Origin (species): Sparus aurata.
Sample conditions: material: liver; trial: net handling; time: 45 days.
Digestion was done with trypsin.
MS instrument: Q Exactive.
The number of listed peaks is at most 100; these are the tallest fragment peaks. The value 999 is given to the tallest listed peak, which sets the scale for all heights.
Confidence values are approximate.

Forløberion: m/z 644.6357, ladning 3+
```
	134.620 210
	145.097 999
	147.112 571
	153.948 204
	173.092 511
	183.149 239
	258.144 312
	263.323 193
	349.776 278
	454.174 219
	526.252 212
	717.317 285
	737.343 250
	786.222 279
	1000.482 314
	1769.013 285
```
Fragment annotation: y_1 +K (147.112); y_4 +SYE (526.252); y_8 (1000.482); y_13^2 (737.343); b_2 +TA (173.092); y_2-H2O (258.144); a_2 (145.097)
Proposed peptide: TASAQMEGGVHSLHSYEK, 0.90
PTMs: none
Chemical formula: C81H126N24O29S
Monoisotopic mass: 1930.8843 Da
Error: +0.5 ppm
Neutral mass: 1930.885 Da
Residues the ladder does not order: T1-A2, S3-Q5, M6-V10, H11-H14, S15-E17